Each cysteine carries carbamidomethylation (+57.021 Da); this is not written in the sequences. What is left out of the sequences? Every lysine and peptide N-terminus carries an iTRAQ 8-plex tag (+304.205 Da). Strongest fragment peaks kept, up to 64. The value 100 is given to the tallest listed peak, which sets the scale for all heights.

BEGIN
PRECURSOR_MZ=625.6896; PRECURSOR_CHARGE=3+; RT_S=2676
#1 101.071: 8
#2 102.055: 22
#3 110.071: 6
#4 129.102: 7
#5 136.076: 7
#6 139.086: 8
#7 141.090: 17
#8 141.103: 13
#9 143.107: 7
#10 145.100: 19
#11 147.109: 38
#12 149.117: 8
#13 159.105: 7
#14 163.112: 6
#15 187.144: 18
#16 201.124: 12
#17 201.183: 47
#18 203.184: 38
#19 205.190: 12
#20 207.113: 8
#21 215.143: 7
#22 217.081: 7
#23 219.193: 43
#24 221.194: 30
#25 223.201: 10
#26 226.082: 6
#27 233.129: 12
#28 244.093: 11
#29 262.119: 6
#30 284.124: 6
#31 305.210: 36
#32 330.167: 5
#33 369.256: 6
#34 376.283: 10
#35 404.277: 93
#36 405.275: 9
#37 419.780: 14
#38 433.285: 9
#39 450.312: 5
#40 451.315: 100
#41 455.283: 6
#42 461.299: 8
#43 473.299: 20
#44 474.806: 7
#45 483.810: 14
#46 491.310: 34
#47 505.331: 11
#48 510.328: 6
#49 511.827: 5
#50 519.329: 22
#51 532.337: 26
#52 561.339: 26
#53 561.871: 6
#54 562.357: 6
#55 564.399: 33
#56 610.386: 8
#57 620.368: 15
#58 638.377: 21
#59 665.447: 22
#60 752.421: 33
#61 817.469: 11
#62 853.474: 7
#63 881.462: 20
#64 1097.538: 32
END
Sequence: VSFNETDLTIK
Assignment confidence: very strong
Other possibilities: none close
Formula: C70[13C]14H139N19[15N]2O26
Precursor mass error: -7.5 ppm
Backbone bonds with an ion: 9 of 10
Peptide ends: one end was not made by the enzyme
Order taken from the database: T6-D7
Peak identities:
- Imm-E, 102.055
- intact tag, 305.210
- a1, 376.283
- b1, 404.277
- y1, 451.315
- b2-H2O, 473.299
- b2, 491.310
- y2, 564.399
- a3, 610.386
- b3-H2O, 620.368
- b3, 638.377
- y3, 665.447
- b4, 752.421
- b5, 881.462
- b7, 1097.538

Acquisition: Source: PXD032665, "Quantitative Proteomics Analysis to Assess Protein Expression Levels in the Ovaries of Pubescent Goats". The sample originates from Capra hircus. Experimental condition: strain: Anhui white goat; material: ovary; itraq mix: prepubertal and pubertal ovaries. The proteins had been digested by trypsin. Acquisition was done on Q Exactive HF.